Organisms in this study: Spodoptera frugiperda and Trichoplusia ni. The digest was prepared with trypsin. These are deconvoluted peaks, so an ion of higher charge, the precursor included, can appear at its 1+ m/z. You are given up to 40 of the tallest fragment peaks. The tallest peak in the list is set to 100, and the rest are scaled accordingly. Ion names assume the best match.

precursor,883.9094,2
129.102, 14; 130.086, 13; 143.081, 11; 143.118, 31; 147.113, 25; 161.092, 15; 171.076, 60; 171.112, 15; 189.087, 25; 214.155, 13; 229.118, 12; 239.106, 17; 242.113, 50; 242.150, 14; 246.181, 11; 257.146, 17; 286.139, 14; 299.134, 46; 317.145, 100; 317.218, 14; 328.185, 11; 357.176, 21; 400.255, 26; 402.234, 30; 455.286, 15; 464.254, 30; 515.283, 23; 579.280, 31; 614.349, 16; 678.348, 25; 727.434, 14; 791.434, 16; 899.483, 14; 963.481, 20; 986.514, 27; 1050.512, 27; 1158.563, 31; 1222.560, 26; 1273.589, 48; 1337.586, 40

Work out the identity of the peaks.
| m/z | ion |
|---|---|
| 147.113 | y1 +K |
| 246.181 | y2 +V |
| 317.218 | y3 +A |
| 464.254 | y4 +M(+15.99) |
| 579.280 | y5 +D |
| 678.348 | y6 +V |
| 791.434 | y7 +I |
| 963.481 | y9 +GD |
| 1050.512 | y10 +S |
| 1222.560 | y12 +GD |
| 1337.586 | y13 +D |
| 189.087 | b2 +ST |
| 317.145 | b4 +AG |
| 129.102 | y1-H2O |
| 130.086 | y1-NH3 |
| 400.255 | y4-CH4SO |
| 515.283 | y5-CH4SO |
| 614.349 | y6-CH4SO |
| 727.434 | y7-CH4SO |
| 899.483 | y9-CH4SO |
| 986.514 | y10-CH4SO |
| 1158.563 | y12-CH4SO |
| 1273.589 | y13-CH4SO |
| 171.076 | b2-H2O |
| 242.113 | b3-H2O |
| 299.134 | b4-H2O |
| 161.092 | a2 |
| 143.118 | GI-CO internal |
| 171.112 | GI internal |
| 229.118 | ID internal |
| 242.150 | AGI internal |
| 286.139 | GID internal |
| 328.185 | DIV internal |
| 357.176 | AGID internal |

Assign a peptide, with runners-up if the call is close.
{"STAGIDGDSGDIVDM(+15.99)AVK": "high, 99%"}

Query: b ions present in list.
b2 and b4.

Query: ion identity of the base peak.
m/z 317.145: b4, the first 4 residues (STAG), charge 1+.